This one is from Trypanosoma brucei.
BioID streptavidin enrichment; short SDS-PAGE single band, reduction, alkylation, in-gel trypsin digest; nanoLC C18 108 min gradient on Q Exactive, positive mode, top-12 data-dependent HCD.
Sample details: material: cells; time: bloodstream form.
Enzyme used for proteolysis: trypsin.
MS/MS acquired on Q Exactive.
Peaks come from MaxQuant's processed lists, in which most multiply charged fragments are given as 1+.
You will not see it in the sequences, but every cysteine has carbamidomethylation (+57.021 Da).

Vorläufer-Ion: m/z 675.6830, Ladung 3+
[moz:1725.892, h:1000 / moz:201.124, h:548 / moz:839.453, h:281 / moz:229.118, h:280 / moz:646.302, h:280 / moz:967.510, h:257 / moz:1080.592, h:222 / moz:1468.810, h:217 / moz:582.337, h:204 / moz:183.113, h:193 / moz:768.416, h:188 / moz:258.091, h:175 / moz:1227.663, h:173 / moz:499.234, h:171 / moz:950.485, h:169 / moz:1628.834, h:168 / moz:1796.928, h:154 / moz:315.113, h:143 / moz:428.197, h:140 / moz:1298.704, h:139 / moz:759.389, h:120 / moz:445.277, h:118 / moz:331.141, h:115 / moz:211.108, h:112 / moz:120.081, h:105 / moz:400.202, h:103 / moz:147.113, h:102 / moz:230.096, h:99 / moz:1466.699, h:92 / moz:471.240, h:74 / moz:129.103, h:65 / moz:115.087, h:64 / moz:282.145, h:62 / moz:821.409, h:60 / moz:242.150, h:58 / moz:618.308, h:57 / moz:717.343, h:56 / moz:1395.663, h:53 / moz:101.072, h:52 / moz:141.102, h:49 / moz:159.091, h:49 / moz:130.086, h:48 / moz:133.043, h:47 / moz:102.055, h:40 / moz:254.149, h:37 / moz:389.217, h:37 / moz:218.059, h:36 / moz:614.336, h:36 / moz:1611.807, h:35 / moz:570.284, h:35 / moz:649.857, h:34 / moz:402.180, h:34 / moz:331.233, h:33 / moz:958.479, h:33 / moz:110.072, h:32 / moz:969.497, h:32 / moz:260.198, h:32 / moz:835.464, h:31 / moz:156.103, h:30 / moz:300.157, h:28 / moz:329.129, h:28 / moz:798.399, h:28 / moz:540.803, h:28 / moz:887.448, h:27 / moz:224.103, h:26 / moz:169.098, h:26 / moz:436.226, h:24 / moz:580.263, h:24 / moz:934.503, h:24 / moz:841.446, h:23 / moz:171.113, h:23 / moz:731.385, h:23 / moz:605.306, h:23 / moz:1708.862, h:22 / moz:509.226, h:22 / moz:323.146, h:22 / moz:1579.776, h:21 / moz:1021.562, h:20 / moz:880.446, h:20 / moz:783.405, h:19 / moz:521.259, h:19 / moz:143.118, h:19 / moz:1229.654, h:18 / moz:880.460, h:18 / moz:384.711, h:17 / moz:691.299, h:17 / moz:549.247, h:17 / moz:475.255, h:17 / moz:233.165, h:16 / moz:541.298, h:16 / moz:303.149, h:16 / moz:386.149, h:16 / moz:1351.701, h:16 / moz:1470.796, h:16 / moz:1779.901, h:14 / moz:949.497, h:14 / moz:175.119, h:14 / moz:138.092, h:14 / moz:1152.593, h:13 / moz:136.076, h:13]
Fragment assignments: 147.113 is y1 +K, 260.198 is y2 +L, 331.233 is y3 +A, 445.277 is y4 +N, 582.337 is y5 +H, 768.416 is y6 +W, 384.711 is y6++, 839.453 is y7 +A, 967.510 is y8 +Q, 1080.592 is y9 +I, 540.803 is y9++, 1227.663 is y10 +F, 614.336 is y10++, 1298.704 is y11 +A, 649.857 is y11++, 1468.810 is y13 +GL, 1628.834 is y14 +C, 1725.892 is y15 +P, 1796.928 is y16 +A, 229.118 is b2 +EV, 300.157 is b3 +A, 129.103 is y1-H2O, 130.086 is y1-NH3, 950.485 is y8-NH3, 1611.807 is y14-NH3, 1708.862 is y15-NH3, 1779.901 is y16-NH3, 211.108 is b2-H2O, 282.145 is b3-H2O, 102.055 is a1, 201.124 is a2, 141.102 is int AP-CO, 143.118 is int VA-CO, 169.098 is int AP, 171.113 is int VA, 218.059 is int CG, 230.096 is int PC-CO, 242.150 is int IQ, 258.091 is int PC, 315.113 is int PCG, 323.146 is int HNA, 329.129 is int APC, 331.141 is int CGL, 386.149 is int APCG, 389.217 is int FIQ, 402.180 is int CGLA, 428.197 is int VAPC, 499.234 is int PCGLA, 509.226 is int AWHN, 646.302 is int PCGLAF, 101.072 is immonium Q, 110.072 is immonium H, 120.081 is immonium F, 133.043 is immonium C(cam), 159.091 is immonium W
Best hit: EVAPCGLAFIQAWHNALK (prob. 0.99)
PTMs: only the fixed ones
Calculated monoisotopic mass: 2024.0302 Da
Error: -1.5 ppm
Stretches of unproven order: E1-V2, G6-L7